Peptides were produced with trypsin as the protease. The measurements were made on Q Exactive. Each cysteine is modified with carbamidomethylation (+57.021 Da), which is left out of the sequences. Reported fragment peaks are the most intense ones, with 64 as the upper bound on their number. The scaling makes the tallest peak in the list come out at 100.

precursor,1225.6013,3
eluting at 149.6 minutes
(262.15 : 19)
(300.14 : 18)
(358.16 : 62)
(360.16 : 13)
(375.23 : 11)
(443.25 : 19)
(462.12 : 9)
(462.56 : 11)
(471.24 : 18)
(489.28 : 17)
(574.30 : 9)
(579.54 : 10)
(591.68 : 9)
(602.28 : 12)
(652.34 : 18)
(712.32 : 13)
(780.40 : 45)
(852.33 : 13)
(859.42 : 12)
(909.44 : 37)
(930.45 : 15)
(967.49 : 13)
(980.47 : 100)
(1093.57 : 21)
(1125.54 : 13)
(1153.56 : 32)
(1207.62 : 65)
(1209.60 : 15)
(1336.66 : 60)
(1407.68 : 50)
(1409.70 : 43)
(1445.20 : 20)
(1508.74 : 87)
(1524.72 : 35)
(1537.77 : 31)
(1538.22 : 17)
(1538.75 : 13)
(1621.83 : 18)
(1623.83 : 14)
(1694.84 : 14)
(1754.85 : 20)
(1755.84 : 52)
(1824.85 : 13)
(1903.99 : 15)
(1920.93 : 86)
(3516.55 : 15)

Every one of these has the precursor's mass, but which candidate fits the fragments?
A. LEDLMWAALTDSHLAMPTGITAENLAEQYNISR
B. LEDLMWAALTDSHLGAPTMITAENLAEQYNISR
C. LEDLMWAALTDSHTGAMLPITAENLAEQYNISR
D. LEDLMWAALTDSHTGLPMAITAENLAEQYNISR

Candidate D: LEDLMWAALTDSHTGLPMAITAENLAEQYNISR. In terms of matched b and y ions, the counts are 17 for A, 17 for B, 17 for C and 19 for D.

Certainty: firm, 99%
Assignments:
y2 262.15
y3 375.23
y4 489.28
y5 652.34
y6 780.40
y7 909.44
y8 980.47
y9 1093.57
y10 1207.62
y11 1336.66
y12 1407.68
y13 1508.74
y14 1621.83
y17 1920.93
b3 358.16
b4 471.24
b5 602.28
b8 930.45
b16 1754.85
b21-H2O(2+) 1125.54
a4 443.25
internal PMA 300.14
internal DLM 360.16